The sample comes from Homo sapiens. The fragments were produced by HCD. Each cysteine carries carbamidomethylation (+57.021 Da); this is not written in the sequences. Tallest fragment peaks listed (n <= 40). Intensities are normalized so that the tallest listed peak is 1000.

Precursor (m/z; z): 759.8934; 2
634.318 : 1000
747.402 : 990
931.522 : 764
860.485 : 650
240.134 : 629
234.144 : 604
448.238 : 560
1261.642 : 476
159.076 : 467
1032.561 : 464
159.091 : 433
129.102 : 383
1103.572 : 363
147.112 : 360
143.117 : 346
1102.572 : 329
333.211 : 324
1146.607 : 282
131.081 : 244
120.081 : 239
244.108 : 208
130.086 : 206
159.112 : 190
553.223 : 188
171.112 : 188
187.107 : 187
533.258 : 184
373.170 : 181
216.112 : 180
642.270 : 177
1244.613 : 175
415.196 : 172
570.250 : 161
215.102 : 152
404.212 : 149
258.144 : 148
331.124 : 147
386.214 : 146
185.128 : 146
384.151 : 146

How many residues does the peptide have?
14 residues.

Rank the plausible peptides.
ASVDNTAIIWDVSK
ID confidence: 99%
Alternatives: nothing close

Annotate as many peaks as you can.
ion	m/z
y1-H2O	129.102
y1-NH3	130.086
a2	131.081
y1	147.112
b2	159.076
W immonium	159.091
internal-SV-CO	159.112
internal-AI	185.128
internal-SV	187.107
internal-VD	215.102
y2	234.144
b3-H2O	240.134
b3	258.144
internal-DNT	331.124
y3	333.211
b4	373.170
internal-IWD	415.196
y4	448.238
b6-H2O	570.250
y5	634.318
b7-NH3	642.270
y6	747.402
y7	860.485
y8	931.522
y9	1032.561
y10	1146.607
y11-NH3	1244.613
y11	1261.642

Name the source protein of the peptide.
Chromatin assembly factor 1 subunit B (CHAF1B, Q13112), residues 147 to 160.

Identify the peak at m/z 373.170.
At m/z 373.170 the ion is b4, which denotes the first 4 residues (ASVD), charge 1+.

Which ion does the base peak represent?
m/z 634.318 is y5: the last 5 residues (WDVSK), charge 1+.

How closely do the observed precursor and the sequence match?
Taking 759.8936 as the calculated m/z, the error equals -0.2 ppm.